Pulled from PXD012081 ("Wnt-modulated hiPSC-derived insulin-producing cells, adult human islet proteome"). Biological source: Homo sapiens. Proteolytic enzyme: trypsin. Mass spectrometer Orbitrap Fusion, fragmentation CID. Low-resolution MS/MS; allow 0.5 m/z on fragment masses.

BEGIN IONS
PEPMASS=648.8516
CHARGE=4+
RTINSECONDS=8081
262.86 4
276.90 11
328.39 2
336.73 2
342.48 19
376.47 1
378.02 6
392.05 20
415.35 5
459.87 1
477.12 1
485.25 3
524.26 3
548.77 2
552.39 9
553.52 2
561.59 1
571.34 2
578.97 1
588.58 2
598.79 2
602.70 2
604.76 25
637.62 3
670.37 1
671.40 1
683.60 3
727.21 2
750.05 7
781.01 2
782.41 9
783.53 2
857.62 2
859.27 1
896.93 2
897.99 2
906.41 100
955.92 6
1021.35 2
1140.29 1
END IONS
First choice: (+229.16)-GAGHMVPTDK(+229.16)PLAAFTMFSR
Posterior probability: 90%
Mods: a TMT 6/10/11-plex tag on the N-terminus and a TMT 6/10/11-plex tag on K10; Mass error: +0.6 ppm; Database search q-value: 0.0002; Source protein: Lysosomal protective protein (CTSA, P10619); Neutral mass: 2591.377 Da
Fragment matches:
b4(2+)	276.90
b5(2+)	342.48
b6(2+)	392.05
b3	415.35
b10(3+)	485.25
b4	552.39
b4 M+1	553.52
y14(3+)	604.76
y15(3+)	637.62
b5	683.60
b6	782.41
b6 M+1	783.53
y13(2+)	857.62
y14(2+)	906.41
y15(2+)	955.92
y16(2+)	1021.35